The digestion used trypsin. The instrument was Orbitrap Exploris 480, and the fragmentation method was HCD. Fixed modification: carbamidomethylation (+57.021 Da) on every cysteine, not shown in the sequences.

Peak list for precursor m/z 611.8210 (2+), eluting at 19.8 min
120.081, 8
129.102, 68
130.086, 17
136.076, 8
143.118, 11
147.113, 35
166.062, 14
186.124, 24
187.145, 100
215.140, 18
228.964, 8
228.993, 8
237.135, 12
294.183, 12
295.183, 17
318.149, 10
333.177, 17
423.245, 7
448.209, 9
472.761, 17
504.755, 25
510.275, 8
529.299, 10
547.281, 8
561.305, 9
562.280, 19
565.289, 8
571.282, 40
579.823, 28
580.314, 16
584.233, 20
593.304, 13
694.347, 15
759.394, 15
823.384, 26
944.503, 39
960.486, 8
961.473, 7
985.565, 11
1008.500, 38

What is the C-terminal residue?
Lysine [K].

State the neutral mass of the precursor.
Computed: 1221.627 Da. Method: (m/z − 1.00728) × 2.

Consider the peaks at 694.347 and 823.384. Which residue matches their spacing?
The interval measures 129.037 and matches glutamate (E), residue mass 129.043.

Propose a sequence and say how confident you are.
TLGKETEM(+15.99)GLK (firm)

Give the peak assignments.
147.113	y1
593.304	y5
694.347	y6
823.384	y7
1008.500	y9
504.755	y9^2
561.305	y10^2
215.140	b2
529.299	b5
759.394	b7
129.102	y1-H2O
130.086	y1-NH3
944.503	y9-CH4SO
472.761	y9-CH4SO^2
187.145	a2
579.823	prec-CH4SO^2
186.124	internal GK
318.149	internal M(+15.99)GL

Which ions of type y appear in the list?
y1, y5, y6, y7, y9 and y10.

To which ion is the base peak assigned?
Ion a2 is the peak at m/z 187.145: the first 2 residues (TL), charge 1+, minus CO.

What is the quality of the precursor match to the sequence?
The calculated m/z is 611.8210, so the error is 0.0 ppm.